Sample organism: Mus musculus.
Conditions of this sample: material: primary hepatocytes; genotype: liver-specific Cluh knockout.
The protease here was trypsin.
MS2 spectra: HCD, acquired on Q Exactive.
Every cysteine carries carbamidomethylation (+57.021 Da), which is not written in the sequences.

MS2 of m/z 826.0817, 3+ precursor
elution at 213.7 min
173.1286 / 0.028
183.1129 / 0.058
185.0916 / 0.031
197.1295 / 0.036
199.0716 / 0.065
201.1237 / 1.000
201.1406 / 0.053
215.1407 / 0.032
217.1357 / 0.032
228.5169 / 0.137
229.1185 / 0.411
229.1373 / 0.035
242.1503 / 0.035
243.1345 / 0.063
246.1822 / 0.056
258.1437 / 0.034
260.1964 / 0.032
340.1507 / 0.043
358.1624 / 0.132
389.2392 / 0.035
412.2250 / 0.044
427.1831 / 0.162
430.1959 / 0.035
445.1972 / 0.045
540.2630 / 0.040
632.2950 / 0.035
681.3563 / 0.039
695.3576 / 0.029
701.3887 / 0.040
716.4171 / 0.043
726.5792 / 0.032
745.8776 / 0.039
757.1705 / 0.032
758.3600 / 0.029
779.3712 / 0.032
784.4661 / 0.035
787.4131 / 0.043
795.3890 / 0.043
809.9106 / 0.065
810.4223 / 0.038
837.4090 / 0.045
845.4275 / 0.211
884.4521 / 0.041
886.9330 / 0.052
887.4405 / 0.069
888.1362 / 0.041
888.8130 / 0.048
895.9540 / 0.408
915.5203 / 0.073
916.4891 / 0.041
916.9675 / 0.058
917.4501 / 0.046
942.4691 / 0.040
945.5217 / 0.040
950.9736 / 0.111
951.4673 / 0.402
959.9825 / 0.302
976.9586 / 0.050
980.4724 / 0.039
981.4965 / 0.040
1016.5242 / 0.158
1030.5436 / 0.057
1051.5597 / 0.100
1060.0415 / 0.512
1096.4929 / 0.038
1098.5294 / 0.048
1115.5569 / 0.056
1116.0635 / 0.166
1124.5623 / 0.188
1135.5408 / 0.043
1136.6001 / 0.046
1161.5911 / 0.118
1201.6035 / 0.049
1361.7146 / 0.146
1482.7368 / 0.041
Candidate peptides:
* DLESLQTAEQSLMDLQERLEK 0.99
Molecular formula: C103H174N28O40S | Calculated monoisotopic mass: 2475.2163 Da | Intensity explained: 70% | Bonds covered: 12 of 20 | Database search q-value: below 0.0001 | Neutral mass: 2475.223 Da | Order not shown by the fragments: D1-L2, E9-Q10, S11-L12, L15-R18, L19-K21
Fragment assignments: 201.12 is a2; 215.14 is internal LE-CO; 229.12 is b2; 242.15 is internal LQ; 243.13 is internal LE; 258.14 is y2-H2O; 340.15 is b3-H2O; 358.16 is b3; 389.24 is y3; 427.18 is b4-H2O; 430.20 is internal QTAE; 445.20 is b4; 540.26 is b5-H2O; 681.36 is y11++; 809.91 is y13++; 845.43 is y14++; 887.44 is y15-NH3++; 895.95 is y15++; 915.52 is y7; 950.97 is y16-H2O++; 951.47 is y16-NH3++; 959.98 is y16++; 1016.52 is y17++; 1030.54 is y8; 1060.04 is y18++; 1115.56 is y19-H2O++; 1124.56 is y19++; 1161.59 is y9; 1361.71 is y11